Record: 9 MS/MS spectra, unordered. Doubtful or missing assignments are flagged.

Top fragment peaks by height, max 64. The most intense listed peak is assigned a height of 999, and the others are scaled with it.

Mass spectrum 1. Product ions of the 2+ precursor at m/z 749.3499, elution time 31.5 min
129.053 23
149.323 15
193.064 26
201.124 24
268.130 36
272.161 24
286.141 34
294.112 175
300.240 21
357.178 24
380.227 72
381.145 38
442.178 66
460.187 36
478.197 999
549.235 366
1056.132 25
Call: none found
Precursor neutral mass: 1496.685 Da

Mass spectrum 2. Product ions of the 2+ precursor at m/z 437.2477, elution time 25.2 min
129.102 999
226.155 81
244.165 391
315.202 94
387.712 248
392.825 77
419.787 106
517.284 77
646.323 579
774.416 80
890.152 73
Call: none found
Precursor neutral mass: 872.481 Da

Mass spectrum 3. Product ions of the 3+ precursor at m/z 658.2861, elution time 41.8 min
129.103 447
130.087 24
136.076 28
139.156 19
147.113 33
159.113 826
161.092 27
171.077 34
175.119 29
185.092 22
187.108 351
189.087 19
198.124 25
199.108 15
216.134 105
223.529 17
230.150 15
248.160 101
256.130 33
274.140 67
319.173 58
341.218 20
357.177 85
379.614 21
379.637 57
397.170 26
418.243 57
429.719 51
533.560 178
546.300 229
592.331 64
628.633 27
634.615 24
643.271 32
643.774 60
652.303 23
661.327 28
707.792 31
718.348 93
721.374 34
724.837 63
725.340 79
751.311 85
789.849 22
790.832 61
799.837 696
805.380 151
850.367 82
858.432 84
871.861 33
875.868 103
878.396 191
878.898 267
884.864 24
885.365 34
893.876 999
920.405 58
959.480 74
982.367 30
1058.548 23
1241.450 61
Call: SVSTPSEAGSQDSGDGAVGSR plus a sodium ion in place of a proton (+21.982 Da), site not determined [90%]
Precursor neutral mass: 1971.836 Da
Explained peaks:
y19++ 893.876
a2 159.113
y17++ 799.837
b2 187.108
y6 546.300
y9 805.380
y8 718.348
y16++ 751.311
b4-H2O 357.177
y18++ 850.367
b3 274.140
y17-H2O++ 790.832
y10 920.405
y3 319.173
y4 418.243
internal ST-H2O 171.077
y19-NH3++ 885.365
b3-H2O 256.130
y15++ 707.792
y1 175.119
y7 661.327
internal ST-CO 161.092
y19-H2O++ 884.864
internal PS 185.092
internal ST 189.087
internal TP 199.108

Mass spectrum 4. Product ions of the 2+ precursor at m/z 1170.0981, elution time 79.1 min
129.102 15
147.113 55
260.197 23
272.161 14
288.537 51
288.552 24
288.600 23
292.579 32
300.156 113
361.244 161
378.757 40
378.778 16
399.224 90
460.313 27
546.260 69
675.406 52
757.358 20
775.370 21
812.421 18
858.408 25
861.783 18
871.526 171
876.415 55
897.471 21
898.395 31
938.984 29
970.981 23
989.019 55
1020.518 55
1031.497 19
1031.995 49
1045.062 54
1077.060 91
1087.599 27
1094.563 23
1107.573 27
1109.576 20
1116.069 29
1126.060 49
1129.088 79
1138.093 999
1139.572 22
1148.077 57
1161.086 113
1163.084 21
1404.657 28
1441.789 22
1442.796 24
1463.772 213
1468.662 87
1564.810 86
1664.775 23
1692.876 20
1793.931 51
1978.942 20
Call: ADIVM(ox)TQTPASVSEPVGGTVTIK plus a sodium ion in place of a proton (+21.982 Da), site not determined [90%]
Precursor neutral mass: 2338.182 Da
Explained peaks:
precursor-CH4SO++ 1138.093
y15 1463.772
y9 871.526
y3 361.244
b3 300.156
precursor-H2O++ 1161.086
y21++ 1077.060
b4 399.224
b14 1468.662
y16 1564.810
b5 546.260
y1 147.113
b8 876.415
y20++ 1020.518
y21-CH4SO++ 1045.062
y7 675.406
y18 1793.931
y22-NH3++ 1126.060
y19-CH4SO++ 938.984
b14-CH4SO 1404.657
y4 460.313
b8-H2O 858.408
y2 260.197
y19++ 970.981
b16 1664.775
y18++ 897.471
b7 775.370
b20 1978.942
y17 1692.876
b7-H2O 757.358
y11 1109.576
b8-CH4SO 812.421
y1-H2O 129.102
a3 272.161

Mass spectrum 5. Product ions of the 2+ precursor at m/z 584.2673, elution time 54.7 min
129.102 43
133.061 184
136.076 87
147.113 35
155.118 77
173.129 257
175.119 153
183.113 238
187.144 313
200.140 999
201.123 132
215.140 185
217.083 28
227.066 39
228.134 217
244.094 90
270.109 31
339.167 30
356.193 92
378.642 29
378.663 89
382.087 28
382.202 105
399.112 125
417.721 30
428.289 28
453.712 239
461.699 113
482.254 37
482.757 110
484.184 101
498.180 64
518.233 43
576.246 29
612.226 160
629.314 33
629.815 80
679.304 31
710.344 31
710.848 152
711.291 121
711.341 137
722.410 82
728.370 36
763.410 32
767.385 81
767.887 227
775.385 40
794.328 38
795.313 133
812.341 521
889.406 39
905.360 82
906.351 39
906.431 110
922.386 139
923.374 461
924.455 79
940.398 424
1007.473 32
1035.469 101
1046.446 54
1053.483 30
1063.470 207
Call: NLQTVNVDEN plus a sodium ion in place of a proton (+21.982 Da), site not determined [90%]
Precursor neutral mass: 1166.520 Da
Explained peaks:
a2 200.140
y7 812.341
y8-NH3 923.374
y8 940.398
internal TV-CO 173.129
internal TV-H2O 183.113
b2 228.134
y1 133.061
y5 612.226
y8-H2O 922.386
y7-NH3 795.313
internal TV 201.123
y3 399.112
y6 711.291
b9 1035.469
b3 356.193
y4 498.180
y7-H2O 794.328
a9 1007.473
b3-NH3 339.167
y9 1053.483
y3-NH3 382.087

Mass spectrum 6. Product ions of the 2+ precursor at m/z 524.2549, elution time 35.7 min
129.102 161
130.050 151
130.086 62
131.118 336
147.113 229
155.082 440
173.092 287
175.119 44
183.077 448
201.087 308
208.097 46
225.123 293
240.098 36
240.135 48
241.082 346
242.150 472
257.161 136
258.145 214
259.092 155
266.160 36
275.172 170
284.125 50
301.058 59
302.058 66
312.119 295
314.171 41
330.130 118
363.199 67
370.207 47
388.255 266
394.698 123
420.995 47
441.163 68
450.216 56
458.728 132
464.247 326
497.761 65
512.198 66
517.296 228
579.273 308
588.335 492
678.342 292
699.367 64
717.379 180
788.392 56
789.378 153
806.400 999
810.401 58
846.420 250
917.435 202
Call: EAEEAELQK isolated at M+1 [99%]
Precursor neutral mass: 1046.495 Da (M+1 peak)
Explained peaks:
y5 588.335
b2-H2O 183.077
b2 201.087
b3-H2O 312.119
a2 173.092
y3 388.255
y7 846.420
y1 147.113
y4 517.296
y2-NH3 258.145
y6 717.379
y2 275.172
y1-H2O 129.102
y2-H2O 257.161
b3 330.130
b4-H2O 441.163
b5-H2O 512.198
y6-H2O 699.367
y1-NH3 130.086
internal AEL 314.171

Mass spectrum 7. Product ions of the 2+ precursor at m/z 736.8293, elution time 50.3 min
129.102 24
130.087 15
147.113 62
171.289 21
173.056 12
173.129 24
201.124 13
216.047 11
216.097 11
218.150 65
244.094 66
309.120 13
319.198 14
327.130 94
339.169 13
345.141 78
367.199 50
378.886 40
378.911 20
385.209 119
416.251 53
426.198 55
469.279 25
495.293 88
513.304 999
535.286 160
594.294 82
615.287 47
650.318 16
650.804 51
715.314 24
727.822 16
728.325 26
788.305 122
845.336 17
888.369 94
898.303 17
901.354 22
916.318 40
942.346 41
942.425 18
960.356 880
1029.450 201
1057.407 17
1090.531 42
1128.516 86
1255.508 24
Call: GDATVSYEDPPTAK and a sodium ion in place of a proton (+21.982 Da), position not fixed by the fragments [90%]
Precursor neutral mass: 1471.644 Da
Explained peaks:
y5 513.304
b9 960.356
y9 1029.450
b4-H2O 327.130
y5-H2O 495.293
y10 1128.516
b4 345.141
b3 244.094
y2 218.150
y1 147.113
b5-H2O 426.198
y4 416.251
y12++ 650.804
internal PPTA 367.199
y11++ 615.287
b9-H2O 942.346
precursor-H2O++ iso1 728.325
b12 1255.508
y1-H2O 129.102
y8 942.425
b10 1057.407
precursor-H2O++ 727.822
y6 650.318
y1-NH3 130.087
y3 319.198
y2-NH3 201.124
b2 173.056
a3 216.097

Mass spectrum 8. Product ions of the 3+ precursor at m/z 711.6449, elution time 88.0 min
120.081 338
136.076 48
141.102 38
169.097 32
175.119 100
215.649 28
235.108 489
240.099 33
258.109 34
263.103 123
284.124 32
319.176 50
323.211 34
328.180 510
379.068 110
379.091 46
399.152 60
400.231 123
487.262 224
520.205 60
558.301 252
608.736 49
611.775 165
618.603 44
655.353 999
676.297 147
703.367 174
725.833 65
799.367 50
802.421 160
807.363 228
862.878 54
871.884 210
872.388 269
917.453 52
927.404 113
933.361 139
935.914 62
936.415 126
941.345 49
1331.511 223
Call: DFQEYVEPGEDFPASPQR, carrying a sodium ion in place of a proton (+21.982 Da) at an undetermined site [90%]
Precursor neutral mass: 2131.913 Da
Explained peaks:
y6 655.353
y6++ 328.180
a2 235.108
Imm-F 120.081
y15++ iso1 872.388
y5 558.301
y14++ 807.363
y4 487.262
b11 1331.511
y15++ 871.884
y11++ 611.775
y7 802.421
y12++ 676.297
y16++ iso1 936.415
b2 263.103
y3 400.231
y16-NH3++ 927.404
y1 175.119
y13++ 725.833
y16++ 935.914
b4 520.205
y15-H2O++ 862.878
y8 917.453
y6-H2O++ 319.176
Imm-Y 136.076
internal PA-CO 141.102
internal QE 258.109
internal QE-H2O 240.099
internal PA 169.097
internal EPG 284.124

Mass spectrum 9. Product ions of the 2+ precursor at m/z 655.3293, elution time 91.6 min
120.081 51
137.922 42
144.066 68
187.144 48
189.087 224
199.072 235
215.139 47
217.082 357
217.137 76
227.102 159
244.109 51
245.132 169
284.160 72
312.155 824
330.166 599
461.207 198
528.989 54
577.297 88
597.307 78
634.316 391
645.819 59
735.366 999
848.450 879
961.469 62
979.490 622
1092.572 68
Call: DTLMTSKEDIR isolated at M+1 [85%]
Precursor neutral mass: 1308.644 Da (M+1 peak)
Explained peaks:
y7 848.450
b3-H2O 312.155
y8 979.490
b3 330.166
b2 217.082
b2-H2O 199.072
a2 189.087
b4 461.207
internal LM 245.132
internal LM-CO 217.137
y9 1092.572
precursor-H2O++ 645.819
internal TL-CO 187.144
internal TL 215.139

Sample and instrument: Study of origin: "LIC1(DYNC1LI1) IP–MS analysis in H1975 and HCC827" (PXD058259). The biological material was derived from Homo sapiens. Immunoprecipitation-mass spectrometry was used to identify proteins that interact with the dynein light intermediate chain LIC1 (DYNC1LI1) in non-small-cell lung cancer cell lines. V5-tagged LIC1 was pulled down from HCC827 and NCI-H1975 cells and compared with IgG control pull-downs. Sample details: strain: HCC827; material: cell lysate immunoprecipitate; extract: anti-V5 immunoprecipitation, in-gel digest. The proteins had been digested by trypsin. Fragmented using HCD.